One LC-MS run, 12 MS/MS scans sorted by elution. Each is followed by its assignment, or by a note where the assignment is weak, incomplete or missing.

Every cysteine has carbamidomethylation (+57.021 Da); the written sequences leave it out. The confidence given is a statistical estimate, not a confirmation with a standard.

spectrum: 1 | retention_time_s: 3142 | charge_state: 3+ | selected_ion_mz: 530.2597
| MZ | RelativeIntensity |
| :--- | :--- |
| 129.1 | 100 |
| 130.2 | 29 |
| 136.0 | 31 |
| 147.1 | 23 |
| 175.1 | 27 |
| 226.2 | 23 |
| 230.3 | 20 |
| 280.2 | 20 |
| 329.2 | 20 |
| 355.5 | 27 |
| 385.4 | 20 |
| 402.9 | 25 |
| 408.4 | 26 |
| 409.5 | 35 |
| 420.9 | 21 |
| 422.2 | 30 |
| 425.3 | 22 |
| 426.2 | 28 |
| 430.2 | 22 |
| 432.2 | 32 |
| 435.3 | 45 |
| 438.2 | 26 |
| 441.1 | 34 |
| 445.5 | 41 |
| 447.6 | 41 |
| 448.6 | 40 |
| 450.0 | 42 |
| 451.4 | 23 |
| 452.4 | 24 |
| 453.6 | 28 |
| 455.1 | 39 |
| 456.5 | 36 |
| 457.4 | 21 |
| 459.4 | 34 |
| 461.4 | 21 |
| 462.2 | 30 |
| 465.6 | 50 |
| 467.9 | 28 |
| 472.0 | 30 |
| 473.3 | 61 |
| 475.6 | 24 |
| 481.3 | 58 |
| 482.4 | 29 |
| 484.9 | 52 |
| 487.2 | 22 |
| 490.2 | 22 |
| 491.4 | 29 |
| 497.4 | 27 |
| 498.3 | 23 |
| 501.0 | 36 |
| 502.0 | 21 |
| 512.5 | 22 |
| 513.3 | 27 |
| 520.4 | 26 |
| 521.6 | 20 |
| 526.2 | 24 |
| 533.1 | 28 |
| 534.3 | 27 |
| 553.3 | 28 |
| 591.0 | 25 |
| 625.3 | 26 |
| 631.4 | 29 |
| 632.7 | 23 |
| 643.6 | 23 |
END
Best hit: KTLT(ph)PVKTS(ph)PNSR (prob. 70%) or KT(ph)LTPVKTS(ph)PNSR (prob. 15%) or KTLT(ph)PVKT(ph)SPNSR (prob. 10%)
Same sequence; the site is what is uncertain.
Protein: Homeobox protein YOX1 (YOX1, P34161)
Peak assignments (top candidate): 473.3 = y4 | 484.9 = y8++ | 435.3 = y7++ | 175.1 = y1 | 230.3 = b2

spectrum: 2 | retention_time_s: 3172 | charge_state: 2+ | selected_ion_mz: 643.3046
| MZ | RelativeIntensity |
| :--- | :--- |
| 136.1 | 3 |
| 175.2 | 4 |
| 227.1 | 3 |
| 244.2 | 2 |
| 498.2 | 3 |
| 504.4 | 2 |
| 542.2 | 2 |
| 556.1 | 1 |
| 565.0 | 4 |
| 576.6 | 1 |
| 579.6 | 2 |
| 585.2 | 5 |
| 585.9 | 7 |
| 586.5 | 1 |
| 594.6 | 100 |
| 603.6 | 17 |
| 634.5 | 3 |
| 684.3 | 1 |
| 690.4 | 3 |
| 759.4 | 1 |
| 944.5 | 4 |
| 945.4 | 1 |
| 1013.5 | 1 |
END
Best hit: SRGQS(ph)SVSLER (prob. 80%) or SRGQSS(ph)VSLER (prob. 15%)
Same sequence; the site is what is uncertain.
Protein: Protein ECM30 (ECM30, Q06673)
Peak assignments (top candidate): 594.6 = parent-H3PO4++ | 603.6 = y5 | 585.2 = b6-H3PO4 | 175.2 = y1 | 944.5 = y9-H3PO4 | 227.1 = b2-NH3 | 498.2 = b5-H3PO4 | 634.5 = parent-H2O++ | 690.4 = y6 | 504.4 = y4 | 244.2 = b2 | 1013.5 = b10-H3PO4 | 945.4 = y9-H3PO4 M+1 | 759.4 = y7-H3PO4 | 684.3 = b7-H3PO4

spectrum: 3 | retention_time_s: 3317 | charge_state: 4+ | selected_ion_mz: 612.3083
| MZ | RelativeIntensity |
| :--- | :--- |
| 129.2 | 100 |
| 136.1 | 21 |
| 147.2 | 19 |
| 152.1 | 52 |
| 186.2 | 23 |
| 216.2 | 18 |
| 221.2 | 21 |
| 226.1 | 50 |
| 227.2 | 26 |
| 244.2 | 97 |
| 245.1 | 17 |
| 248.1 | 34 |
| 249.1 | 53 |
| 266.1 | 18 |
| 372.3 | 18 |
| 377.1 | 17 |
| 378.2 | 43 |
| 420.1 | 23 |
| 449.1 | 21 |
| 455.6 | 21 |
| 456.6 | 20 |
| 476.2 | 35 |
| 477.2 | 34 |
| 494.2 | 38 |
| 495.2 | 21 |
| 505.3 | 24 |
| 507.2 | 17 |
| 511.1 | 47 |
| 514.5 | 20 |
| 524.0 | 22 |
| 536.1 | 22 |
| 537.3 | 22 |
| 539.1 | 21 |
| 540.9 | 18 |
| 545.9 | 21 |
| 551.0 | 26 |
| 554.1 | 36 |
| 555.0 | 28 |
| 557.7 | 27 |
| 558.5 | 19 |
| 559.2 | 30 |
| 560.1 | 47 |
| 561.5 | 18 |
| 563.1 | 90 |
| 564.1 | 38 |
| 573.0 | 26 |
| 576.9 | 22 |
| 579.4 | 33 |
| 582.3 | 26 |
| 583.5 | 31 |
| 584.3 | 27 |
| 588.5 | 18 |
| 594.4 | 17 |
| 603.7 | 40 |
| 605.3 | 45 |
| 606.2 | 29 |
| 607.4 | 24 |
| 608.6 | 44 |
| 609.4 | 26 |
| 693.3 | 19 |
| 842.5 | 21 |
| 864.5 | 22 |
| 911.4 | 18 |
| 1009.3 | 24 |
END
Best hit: QHEVQPES(ph)KSPRVTT(ph)PLKPK (prob. 50%) or QHEVQPESKS(ph)PRVTT(ph)PLKPK (prob. 25%) or QHEVQPES(ph)KS(ph)PRVTTPLKPK (prob. 10%) or QHEVQPES(ph)KSPRVT(ph)TPLKPK (prob. 10%)
Same sequence; the site is what is uncertain.
Protein: Assembly-complementing factor 4 (ACF4, P47129)
Peak assignments (top candidate): 129.2 = y1-H2O | 244.2 = y2 | 226.1 = y2-H2O | 608.6 = y10++ | 494.2 = b4 | 476.2 = b4-H2O | 582.3 = y5 | 576.9 = y14+++ | 864.5 = y7 or y14++ | 842.5 = b14++ | 147.2 = y1 | 693.3 = b12-H3PO4++ | 372.3 = y3 | 266.1 = b2 | 377.1 = b3-H2O

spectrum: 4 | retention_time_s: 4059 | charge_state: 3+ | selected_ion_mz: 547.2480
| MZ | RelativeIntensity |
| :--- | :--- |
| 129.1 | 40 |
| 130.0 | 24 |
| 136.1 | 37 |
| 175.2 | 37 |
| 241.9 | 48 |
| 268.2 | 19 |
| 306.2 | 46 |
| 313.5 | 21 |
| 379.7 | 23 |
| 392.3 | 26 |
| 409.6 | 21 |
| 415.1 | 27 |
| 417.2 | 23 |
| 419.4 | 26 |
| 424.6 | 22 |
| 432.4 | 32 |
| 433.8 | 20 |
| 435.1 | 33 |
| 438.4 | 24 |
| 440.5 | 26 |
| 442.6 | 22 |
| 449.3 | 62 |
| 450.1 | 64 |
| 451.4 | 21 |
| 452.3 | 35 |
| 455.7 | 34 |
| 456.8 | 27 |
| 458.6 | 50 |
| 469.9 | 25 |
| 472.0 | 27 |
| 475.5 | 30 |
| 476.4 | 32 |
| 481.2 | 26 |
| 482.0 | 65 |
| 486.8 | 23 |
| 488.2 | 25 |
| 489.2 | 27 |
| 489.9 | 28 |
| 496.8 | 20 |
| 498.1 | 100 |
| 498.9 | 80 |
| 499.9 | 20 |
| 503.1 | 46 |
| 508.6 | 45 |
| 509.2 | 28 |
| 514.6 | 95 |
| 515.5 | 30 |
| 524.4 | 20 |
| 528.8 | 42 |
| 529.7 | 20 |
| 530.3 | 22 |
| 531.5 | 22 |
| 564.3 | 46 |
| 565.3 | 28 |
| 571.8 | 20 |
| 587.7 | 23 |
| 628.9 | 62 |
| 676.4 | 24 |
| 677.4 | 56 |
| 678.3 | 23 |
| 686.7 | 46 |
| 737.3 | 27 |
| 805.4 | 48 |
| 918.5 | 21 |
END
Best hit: ST(ph)DNSHLKLEEMR (prob. 60%) or S(ph)TDNSHLKLEEMR (prob. 35%)
Same sequence; the site is what is uncertain.
Protein: Epsin-4 (ENT4, Q07872)
Peak assignments (top candidate): 498.1 = b4 | 514.6 = parent-H3PO4+++ | 482.0 = b8++ | 628.9 = y10++ | 677.4 = y5 | 805.4 = y6 | 686.7 = y11++ | 564.3 = y4 | 306.2 = y2 | 528.8 = y8++ | 175.2 = y1 | 435.1 = y3 | 489.9 = b9-H3PO4++ | 737.3 = b7-H3PO4 | 417.2 = y3-H2O | 678.3 = y5 M+1 | 918.5 = y7 | 571.8 = y9++

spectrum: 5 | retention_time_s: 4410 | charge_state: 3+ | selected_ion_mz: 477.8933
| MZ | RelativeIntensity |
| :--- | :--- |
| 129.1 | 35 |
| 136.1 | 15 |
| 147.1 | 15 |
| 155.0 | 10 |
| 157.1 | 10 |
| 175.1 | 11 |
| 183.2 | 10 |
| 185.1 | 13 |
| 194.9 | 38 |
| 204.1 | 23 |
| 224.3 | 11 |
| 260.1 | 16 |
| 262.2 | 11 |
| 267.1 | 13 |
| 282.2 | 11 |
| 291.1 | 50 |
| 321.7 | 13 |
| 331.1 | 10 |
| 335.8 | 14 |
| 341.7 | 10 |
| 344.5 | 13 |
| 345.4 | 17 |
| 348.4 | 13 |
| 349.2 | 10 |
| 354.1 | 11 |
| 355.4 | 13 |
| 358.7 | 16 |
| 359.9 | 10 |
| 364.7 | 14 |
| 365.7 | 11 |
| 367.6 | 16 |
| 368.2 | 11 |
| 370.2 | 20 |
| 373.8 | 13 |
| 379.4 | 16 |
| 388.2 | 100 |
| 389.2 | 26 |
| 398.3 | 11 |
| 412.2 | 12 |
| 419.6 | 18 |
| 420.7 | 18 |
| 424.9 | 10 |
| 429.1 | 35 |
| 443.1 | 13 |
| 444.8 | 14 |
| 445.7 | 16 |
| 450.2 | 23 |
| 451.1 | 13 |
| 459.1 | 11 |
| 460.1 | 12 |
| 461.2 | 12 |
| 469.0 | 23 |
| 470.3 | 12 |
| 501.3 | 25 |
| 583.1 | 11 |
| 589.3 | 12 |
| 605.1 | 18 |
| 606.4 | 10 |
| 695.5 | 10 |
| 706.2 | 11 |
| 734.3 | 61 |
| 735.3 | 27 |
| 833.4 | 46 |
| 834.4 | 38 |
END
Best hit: SS(ph)ERYEVLPSGK (prob. 55%) or S(ph)SERYEVLPSGK (prob. 45%)
Same sequence; the site is what is uncertain.
Protein: Probable phospholipid-transporting ATPase DNF3 (DNF3, Q12674)
Peak assignments (top candidate): 388.2 = y4 | 734.3 = b6-H3PO4 | 291.1 = y3 | 833.4 = b7-H3PO4 | 194.9 = y4++ | 129.1 = y1-H2O | 735.3 = b6-H3PO4 M+1 | 389.2 = y4 M+1 | 501.3 = y5 | 204.1 = y2 | 370.2 = y4-H2O | 136.1 = immonium Y | 147.1 = y1 | 589.3 = y10++ | 157.1 = b2-H3PO4

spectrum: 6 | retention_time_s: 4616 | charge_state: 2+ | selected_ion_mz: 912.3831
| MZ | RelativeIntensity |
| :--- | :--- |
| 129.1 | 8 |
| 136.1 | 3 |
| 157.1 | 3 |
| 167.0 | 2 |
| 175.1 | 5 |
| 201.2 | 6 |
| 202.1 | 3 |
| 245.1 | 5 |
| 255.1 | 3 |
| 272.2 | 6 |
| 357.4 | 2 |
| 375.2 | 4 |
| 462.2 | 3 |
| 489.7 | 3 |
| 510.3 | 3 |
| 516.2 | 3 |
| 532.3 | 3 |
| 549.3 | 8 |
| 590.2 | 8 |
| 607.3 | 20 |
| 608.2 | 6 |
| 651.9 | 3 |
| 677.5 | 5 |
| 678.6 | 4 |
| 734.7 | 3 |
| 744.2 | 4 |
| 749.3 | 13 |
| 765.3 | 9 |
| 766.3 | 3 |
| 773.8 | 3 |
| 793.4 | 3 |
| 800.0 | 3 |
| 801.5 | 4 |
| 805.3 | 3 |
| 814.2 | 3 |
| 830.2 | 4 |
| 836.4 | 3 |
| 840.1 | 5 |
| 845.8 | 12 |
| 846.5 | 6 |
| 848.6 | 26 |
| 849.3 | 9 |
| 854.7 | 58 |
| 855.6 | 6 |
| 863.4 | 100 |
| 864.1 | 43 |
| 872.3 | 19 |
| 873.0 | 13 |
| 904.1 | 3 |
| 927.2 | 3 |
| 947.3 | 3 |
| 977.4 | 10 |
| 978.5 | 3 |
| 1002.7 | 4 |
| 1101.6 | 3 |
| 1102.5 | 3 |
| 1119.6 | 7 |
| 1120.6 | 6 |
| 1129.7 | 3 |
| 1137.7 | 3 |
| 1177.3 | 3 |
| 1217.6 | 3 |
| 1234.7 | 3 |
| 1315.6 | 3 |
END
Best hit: RDGYDVSS(ph)DAESSISR (prob. 95%)
Mass error: +8.0 ppm | Bonds covered: 8 of 15 | Protein: Glycerol-3-phosphate O-acyltransferase 2 (GPT2, P36148)
Peak assignments: 863.4 = parent-H3PO4++ | 607.3 = b5 | 749.3 = y7 | 977.4 = b9-H3PO4 | 765.3 = a7 | 549.3 = y5 | 590.2 = b5-NH3 | 129.1 = a1 | 1119.6 = y11-H3PO4 | 272.2 = b2 | 608.2 = b5 M+1 | 1120.6 = y11-H3PO4 M+1 | 846.5 = y8-H2O | 175.1 = y1 | 245.1 = y2-NH3 | 375.2 = y3 | 516.2 = y9++ | 532.3 = y5-NH3 | 462.2 = y4 | 136.1 = immonium Y | 978.5 = b9-H3PO4 M+1 | 255.1 = b2-NH3 | 793.4 = b7 | 1217.6 = y11 | 1315.6 = y12-NH3 | 157.1 = y1-H2O

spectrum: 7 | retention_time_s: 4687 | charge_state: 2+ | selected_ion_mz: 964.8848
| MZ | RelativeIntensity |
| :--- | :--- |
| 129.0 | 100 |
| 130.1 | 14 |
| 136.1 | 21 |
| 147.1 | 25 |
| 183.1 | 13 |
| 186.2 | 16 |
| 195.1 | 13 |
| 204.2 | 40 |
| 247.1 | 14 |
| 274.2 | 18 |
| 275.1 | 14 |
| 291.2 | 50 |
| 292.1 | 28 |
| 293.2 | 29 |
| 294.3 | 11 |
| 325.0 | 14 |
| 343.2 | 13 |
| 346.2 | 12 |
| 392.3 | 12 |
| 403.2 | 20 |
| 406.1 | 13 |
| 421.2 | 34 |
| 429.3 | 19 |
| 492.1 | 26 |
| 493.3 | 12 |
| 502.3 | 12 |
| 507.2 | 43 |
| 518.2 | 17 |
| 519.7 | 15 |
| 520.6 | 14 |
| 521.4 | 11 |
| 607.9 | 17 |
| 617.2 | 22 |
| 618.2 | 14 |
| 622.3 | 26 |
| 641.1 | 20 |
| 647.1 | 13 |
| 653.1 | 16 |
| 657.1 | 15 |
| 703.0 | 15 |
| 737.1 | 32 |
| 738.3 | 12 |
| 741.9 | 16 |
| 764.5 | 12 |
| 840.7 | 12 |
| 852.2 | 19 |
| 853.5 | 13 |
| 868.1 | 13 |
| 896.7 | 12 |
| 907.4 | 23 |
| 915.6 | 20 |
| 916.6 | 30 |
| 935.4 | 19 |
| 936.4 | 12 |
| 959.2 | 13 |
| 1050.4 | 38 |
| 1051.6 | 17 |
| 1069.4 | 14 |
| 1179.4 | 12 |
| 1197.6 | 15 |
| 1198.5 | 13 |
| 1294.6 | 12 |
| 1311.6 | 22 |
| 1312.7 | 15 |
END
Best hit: KYEVNFDT(ph)DDDTDSGK (prob. 99%)
Mass error: +9.8 ppm | Bonds covered: 10 of 15 | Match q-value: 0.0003 | Protein: Protein BCP1 (BCP1, Q06338)
Peak assignments: 129.0 = y1-H2O | 291.2 = y3 | 507.2 = y5 | 204.2 = y2 | 1050.4 = y10-H3PO4 | 421.2 = b3 | 737.1 = y7 | 292.1 = b2 | 492.1 = a4 | 622.3 = y6 | 147.1 = y1 | 617.2 = b5-NH3 | 136.1 = immonium Y | 403.2 = b3-H2O | 935.4 = y9-H3PO4 | 852.2 = y8 | 274.2 = b2-H2O or y3-NH3 | 1051.6 = y10-H3PO4 M+1 | 186.2 = y2-H2O | 406.1 = y4 | 936.4 = y9-H3PO4 M+1 | 502.3 = b4-H2O | 738.3 = y7 M+1

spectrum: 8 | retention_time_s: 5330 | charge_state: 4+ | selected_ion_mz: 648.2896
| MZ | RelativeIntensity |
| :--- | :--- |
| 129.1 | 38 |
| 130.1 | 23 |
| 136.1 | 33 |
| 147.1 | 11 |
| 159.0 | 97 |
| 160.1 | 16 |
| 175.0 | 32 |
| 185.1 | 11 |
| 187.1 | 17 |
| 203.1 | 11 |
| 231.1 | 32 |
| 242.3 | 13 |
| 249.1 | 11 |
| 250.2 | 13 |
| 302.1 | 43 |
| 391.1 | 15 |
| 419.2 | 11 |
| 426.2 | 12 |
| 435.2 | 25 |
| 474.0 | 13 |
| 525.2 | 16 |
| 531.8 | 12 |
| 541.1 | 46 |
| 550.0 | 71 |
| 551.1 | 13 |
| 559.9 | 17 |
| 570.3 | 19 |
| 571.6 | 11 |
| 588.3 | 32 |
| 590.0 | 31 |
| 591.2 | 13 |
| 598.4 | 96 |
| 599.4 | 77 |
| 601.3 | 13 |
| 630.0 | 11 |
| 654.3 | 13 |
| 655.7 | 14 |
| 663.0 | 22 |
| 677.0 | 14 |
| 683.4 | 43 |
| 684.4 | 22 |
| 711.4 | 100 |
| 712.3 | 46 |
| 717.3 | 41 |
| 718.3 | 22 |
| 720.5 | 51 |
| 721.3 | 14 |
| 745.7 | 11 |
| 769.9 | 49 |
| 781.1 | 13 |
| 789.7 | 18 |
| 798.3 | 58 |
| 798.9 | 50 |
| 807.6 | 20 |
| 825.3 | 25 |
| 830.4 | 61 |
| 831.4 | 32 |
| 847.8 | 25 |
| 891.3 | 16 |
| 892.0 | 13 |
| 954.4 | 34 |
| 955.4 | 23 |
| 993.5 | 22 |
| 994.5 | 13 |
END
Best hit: RDYYLWGVDEDSQRS(ph)DVNHR (prob. 50%) or RDYYLWGVDEDS(ph)QRSDVNHR (prob. 50%)
Same sequence; the site is what is uncertain.
Protein: Ammonium transporter MEP1 (MEP1, P40260)
Peak assignments (top candidate): 711.4 = b5 | 159.0 = immonium W | 598.4 = b4 or y10-H3PO4++ | 720.5 = y12-H3PO4++ | 712.3 = b5 M+1 | 129.1 = a1 | 954.4 = b7 | 136.1 = immonium Y | 175.0 = y1 | 590.0 = y9++ | 847.8 = y14++ | 435.2 = b3 | 955.4 = b7 M+1 | 993.5 = y8-H3PO4 | 663.0 = y11-H3PO4++ | 570.3 = a4 | 525.2 = y4 | 994.5 = y8-H3PO4 M+1 | 426.2 = y3

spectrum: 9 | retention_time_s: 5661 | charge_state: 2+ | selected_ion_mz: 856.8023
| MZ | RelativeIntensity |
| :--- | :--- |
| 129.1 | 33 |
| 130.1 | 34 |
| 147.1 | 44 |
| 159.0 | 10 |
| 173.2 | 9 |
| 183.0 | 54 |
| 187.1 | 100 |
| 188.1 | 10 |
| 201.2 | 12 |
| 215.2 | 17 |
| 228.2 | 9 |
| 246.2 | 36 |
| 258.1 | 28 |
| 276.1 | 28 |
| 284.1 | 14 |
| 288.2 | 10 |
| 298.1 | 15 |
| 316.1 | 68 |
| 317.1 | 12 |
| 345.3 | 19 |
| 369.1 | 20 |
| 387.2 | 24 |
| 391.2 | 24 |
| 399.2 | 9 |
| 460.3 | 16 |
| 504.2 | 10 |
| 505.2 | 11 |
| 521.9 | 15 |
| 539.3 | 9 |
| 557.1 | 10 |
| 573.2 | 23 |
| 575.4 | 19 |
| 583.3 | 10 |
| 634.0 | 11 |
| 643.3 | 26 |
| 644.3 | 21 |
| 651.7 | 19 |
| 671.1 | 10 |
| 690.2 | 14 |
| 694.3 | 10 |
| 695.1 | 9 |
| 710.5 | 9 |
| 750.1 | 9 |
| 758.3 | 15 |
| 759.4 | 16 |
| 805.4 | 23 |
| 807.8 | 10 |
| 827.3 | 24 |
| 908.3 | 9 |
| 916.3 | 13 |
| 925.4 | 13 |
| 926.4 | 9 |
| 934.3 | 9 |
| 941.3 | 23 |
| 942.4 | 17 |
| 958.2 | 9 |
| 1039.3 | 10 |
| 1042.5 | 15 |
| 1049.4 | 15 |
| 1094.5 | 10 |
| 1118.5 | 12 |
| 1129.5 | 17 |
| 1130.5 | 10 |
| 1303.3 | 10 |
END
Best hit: TLS(ph)DS(ph)DEDDDDVVK (prob. 95%)
Mass error: +8.7 ppm | Bonds covered: 10 of 13 | Protein: RNA polymerase-associated protein CTR9 (CTR9, P89105)
Peak assignments: 187.1 = a2 | 147.1 = y1 | 246.2 = y2 | 130.1 = y1-NH3 | 129.1 = y1-H2O | 805.4 = y7 | 575.4 = y5 | 345.3 = y3 | 215.2 = b2 | 460.3 = y4 | 1049.4 = y9 | 690.2 = y6 | 284.1 = b3-H3PO4 | 925.4 = b8-H3PO4 | 1118.5 = y10-H3PO4 | 807.8 = parent-H3PO4++ | 934.3 = y8 | 228.2 = y2-H2O | 399.2 = b4-H3PO4 | 908.3 = b7 | 926.4 = b8-H3PO4 M+1

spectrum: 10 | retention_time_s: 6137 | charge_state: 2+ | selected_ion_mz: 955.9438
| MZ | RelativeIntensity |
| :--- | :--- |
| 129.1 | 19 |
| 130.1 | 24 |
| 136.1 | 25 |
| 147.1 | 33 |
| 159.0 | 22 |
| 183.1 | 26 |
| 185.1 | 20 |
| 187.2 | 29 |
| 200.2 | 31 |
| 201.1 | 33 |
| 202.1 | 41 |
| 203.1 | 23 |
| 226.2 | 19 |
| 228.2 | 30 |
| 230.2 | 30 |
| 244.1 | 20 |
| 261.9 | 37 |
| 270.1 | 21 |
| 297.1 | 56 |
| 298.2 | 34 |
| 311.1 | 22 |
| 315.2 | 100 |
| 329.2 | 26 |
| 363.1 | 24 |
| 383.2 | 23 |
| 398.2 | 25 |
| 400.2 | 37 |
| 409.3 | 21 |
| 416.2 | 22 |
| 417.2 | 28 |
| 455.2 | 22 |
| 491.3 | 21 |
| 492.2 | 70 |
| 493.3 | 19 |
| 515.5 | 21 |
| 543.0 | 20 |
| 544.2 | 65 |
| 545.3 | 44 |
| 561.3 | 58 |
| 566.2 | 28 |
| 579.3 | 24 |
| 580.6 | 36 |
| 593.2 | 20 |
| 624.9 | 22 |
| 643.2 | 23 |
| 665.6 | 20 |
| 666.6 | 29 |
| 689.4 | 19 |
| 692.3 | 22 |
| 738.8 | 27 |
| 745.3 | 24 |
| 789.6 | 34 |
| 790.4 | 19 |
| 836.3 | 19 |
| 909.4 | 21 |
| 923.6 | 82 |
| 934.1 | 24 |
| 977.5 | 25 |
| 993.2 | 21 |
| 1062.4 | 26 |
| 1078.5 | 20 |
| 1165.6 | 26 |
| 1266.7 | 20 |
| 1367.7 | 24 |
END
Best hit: LSNITTSTTSDIST(ph)FDK (prob. 75%) or LSNITTSTTSDIS(ph)TFDK (prob. 20%)
Same sequence; the site is what is uncertain.
Protein: Uncharacterized membrane protein TOS7 (TOS7, Q08157)
Peak assignments (top candidate): 315.2 = b3 | 492.2 = y4-H3PO4 | 297.1 = b3-H2O | 400.2 = a4 | 261.9 = y2 | 201.1 = b2 | 147.1 = y1 | 183.1 = b2-H2O | 130.1 = y1-NH3 | 579.3 = y5-H3PO4 | 692.3 = y6-H3PO4 | 409.3 = y3 | 244.1 = y2-H2O | 493.3 = y4-H3PO4 M+1 | 689.4 = a7 | 129.1 = y1-H2O

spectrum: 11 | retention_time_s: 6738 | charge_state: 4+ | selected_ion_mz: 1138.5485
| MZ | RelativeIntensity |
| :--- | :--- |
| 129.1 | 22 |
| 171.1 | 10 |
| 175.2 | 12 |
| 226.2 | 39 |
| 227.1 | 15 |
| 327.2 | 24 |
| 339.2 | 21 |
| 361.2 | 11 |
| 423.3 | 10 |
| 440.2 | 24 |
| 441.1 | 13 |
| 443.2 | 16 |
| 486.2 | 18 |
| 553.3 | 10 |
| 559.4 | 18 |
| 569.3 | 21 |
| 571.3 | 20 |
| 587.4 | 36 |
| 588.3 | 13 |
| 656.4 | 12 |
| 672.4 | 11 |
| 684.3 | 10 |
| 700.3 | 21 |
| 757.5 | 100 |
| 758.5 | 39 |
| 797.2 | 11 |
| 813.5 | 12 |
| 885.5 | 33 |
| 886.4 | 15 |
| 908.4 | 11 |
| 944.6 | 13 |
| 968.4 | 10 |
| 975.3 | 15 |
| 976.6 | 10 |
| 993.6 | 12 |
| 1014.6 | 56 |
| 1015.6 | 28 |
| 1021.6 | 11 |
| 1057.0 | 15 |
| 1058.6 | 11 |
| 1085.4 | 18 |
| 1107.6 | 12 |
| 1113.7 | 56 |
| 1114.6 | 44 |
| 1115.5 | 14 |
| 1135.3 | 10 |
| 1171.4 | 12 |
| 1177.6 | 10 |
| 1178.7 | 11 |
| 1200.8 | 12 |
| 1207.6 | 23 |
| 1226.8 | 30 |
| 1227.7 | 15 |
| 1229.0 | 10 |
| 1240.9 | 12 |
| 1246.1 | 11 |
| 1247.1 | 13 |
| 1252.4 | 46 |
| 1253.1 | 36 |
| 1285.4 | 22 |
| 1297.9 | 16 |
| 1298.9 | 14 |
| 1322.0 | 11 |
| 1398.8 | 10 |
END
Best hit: TPQLFIPESKEIEEDNS(ph)DNDKGVDENETAIVEKPSLVGER (prob. 50%) or TPQLFIPES(ph)KEIEEDNSDNDKGVDENETAIVEKPSLVGER (prob. 35%)
Same sequence; the site is what is uncertain.
Protein: Transcription factor TFIIIB component B'' (BDP1, P46678)
Peak assignments (top candidate): 757.5 = y7 | 1113.7 = y10 | 1014.6 = y9 | 1252.4 = y33+++ | 1114.6 = y10 M+1 | 758.5 = y7 M+1 | 587.4 = b5 | 885.5 = y8 | 1226.8 = y11 | 1015.6 = y9 M+1 | 440.2 = b4 | 327.2 = b3 | 569.3 = b5-H2O | 571.3 = b10++ | 559.4 = a5 | 1297.9 = y12 | 1057.0 = y28+++ | 1227.7 = y11 M+1 | 886.4 = y8 M+1 | 1298.9 = y12 M+1 | 588.3 = b5 M+1 | 175.2 = y1 | 908.4 = b8-H2O | 361.2 = y3 | 1021.6 = y19++ | 171.1 = a2 | 1398.8 = y13 | 423.3 = b4-NH3

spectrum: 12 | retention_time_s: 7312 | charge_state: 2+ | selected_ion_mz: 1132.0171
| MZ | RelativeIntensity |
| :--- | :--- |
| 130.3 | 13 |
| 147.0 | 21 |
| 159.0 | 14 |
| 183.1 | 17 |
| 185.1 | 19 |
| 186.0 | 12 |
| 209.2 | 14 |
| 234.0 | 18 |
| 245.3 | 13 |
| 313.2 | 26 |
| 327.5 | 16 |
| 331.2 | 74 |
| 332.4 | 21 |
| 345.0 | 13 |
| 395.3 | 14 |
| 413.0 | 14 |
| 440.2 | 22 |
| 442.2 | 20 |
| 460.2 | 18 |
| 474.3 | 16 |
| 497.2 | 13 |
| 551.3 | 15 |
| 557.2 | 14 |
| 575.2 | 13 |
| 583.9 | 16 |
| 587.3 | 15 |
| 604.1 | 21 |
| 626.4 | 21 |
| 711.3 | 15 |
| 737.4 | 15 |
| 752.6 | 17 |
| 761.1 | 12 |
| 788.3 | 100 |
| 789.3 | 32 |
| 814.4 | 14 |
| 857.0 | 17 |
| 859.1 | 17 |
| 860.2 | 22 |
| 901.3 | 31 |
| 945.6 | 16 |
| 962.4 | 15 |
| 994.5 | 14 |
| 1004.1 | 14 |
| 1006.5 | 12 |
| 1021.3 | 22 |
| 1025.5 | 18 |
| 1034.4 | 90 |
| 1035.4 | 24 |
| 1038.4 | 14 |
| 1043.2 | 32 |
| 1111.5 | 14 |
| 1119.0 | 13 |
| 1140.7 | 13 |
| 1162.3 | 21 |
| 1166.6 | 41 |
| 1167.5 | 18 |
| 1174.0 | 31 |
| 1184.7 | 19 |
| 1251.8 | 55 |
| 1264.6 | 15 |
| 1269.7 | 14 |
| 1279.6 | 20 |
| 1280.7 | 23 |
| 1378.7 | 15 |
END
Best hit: T(ph)FSRPAS(ph)LVNEIPSGSEPSK (prob. 55%) or TFS(ph)RPAS(ph)LVNEIPSGSEPSK (prob. 30%) or T(ph)FS(ph)RPASLVNEIPSGSEPSK (prob. 10%)
Same sequence; the site is what is uncertain.
Protein: Rho-type GTPase-activating protein 1 (RGA1, P39083)
Peak assignments (top candidate): 788.3 = y8 | 331.2 = y3 | 789.3 = y8 M+1 | 901.3 = y9 | 313.2 = y3-H2O | 1021.3 = b9-H3PO4 | 147.0 = y1 | 604.1 = y6 | 442.2 = y4-H2O | 460.2 = y4 | 234.0 = y2 | 859.1 = b15++ | 474.3 = b4-H3PO4 | 1264.6 = b11-H3PO4 | 587.3 = y6-NH3

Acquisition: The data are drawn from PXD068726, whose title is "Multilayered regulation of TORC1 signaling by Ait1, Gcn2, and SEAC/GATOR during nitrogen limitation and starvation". The sample was sourced from Saccharomyces cerevisiae. The study examines how the TORC1 regulators Ait1, Gcn2 and SEAC/GATOR tune TORC1 signalling in budding yeast as cells shift from glutamine to proline medium and then to complete nitrogen starvation. Phosphoproteomics, with total protein measured from the enrichment flow-through, is compared across mutant strains and nitrogen conditions. Proteins reduced/alkylated (TCEP, iodoacetamide), digested with LysC then trypsin, C18 desalted, phosphopeptides enriched with Ti(IV)-IMAC (flow-through kept for total protein); label-free LC-MS/MS on Orbitrap Fusion Lumos. The digest was prepared with trypsin. Data acquired on Orbitrap Fusion Lumos. Fragments were measured at unit resolution, so match them within 0.5 m/z.